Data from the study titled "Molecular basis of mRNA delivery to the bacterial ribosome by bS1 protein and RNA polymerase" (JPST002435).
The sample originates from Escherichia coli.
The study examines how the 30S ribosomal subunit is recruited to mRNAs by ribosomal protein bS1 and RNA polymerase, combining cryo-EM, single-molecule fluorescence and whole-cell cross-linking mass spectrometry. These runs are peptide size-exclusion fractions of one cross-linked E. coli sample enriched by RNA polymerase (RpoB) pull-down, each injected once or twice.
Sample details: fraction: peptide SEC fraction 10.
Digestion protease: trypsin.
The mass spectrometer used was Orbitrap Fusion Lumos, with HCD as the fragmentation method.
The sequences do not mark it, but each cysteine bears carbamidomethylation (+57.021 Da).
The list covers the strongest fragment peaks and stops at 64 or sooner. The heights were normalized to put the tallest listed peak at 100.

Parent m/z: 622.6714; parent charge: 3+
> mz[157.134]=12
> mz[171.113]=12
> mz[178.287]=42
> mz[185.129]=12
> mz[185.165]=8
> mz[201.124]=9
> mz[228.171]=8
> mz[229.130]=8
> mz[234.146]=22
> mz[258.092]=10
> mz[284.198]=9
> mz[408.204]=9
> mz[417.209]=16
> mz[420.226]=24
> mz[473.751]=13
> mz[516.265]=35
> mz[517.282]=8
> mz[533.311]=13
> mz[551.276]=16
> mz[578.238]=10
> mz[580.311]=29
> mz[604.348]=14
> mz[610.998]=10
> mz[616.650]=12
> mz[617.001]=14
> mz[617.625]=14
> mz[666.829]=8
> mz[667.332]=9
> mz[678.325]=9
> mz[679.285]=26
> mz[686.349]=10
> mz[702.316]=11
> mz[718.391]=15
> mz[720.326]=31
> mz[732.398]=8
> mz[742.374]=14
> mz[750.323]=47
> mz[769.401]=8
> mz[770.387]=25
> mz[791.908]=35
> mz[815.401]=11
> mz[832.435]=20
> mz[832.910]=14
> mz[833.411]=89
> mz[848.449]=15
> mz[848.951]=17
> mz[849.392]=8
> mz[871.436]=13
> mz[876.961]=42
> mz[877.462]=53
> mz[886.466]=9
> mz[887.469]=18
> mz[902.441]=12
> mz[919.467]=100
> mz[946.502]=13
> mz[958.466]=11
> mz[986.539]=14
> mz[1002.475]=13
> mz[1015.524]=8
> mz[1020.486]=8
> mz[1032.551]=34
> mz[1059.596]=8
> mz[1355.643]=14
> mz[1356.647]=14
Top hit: LGIVKPWNSTW[+3.9949]FANTK (fairly high)
Theoretical neutral mass: 1864.9836 Da
Explained intensity: 27%
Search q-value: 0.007
Protein match: Small ribosomal subunit protein uS3 (rpsC, P0A7V5)
Location: 12-27
Organism: Escherichia coli
Neutral mass: 1864.992 Da
Order not shown by the fragments: P6-N8, F12-K16
Explained peaks:
> mz[157.134]=12 = unassigned
> mz[171.113]=12 = b2
> mz[178.287]=42 = unassigned
> mz[185.129]=12 = unassigned
> mz[185.165]=8 = unassigned
> mz[201.124]=9 = unassigned
> mz[228.171]=8 = unassigned
> mz[229.130]=8 = unassigned
> mz[234.146]=22 = unassigned
> mz[258.092]=10 = unassigned
> mz[284.198]=9 = b3
> mz[408.204]=9 = unassigned
> mz[417.209]=16 = unassigned
> mz[420.226]=24 = unassigned
> mz[473.751]=13 = unassigned
> mz[516.265]=35 = unassigned
> mz[517.282]=8 = unassigned
> mz[533.311]=13 = unassigned
> mz[551.276]=16 = unassigned
> mz[578.238]=10 = unassigned
> mz[580.311]=29 = y5
> mz[604.348]=14 = unassigned
> mz[610.998]=10 = unassigned
> mz[616.650]=12 = unassigned
> mz[617.001]=14 = parent-NH3³⁺
> mz[617.625]=14 = unassigned
> mz[666.829]=8 = unassigned
> mz[667.332]=9 = unassigned
> mz[678.325]=9 = y11²⁺
> mz[679.285]=26 = unassigned
> mz[686.349]=10 = unassigned
> mz[702.316]=11 = unassigned
> mz[718.391]=15 = unassigned
> mz[720.326]=31 = unassigned
> mz[732.398]=8 = unassigned
> mz[742.374]=14 = y12²⁺
> mz[750.323]=47 = unassigned
> mz[769.401]=8 = unassigned
> mz[770.387]=25 = y6
> mz[791.908]=35 = y13²⁺
> mz[815.401]=11 = unassigned
> mz[832.435]=20 = unassigned
> mz[832.910]=14 = unassigned
> mz[833.411]=89 = unassigned
> mz[848.449]=15 = y14²⁺
> mz[848.951]=17 = y14²⁺ M+1
> mz[849.392]=8 = unassigned
> mz[871.436]=13 = y7
> mz[876.961]=42 = y15²⁺
> mz[877.462]=53 = y15²⁺ M+1
> mz[886.466]=9 = unassigned
> mz[887.469]=18 = unassigned
> mz[902.441]=12 = unassigned
> mz[919.467]=100 = unassigned
> mz[946.502]=13 = unassigned
> mz[958.466]=11 = y8
> mz[986.539]=14 = unassigned
> mz[1002.475]=13 = unassigned
> mz[1015.524]=8 = unassigned
> mz[1020.486]=8 = unassigned
> mz[1032.551]=34 = unassigned
> mz[1059.596]=8 = unassigned
> mz[1355.643]=14 = y11
> mz[1356.647]=14 = y11 M+1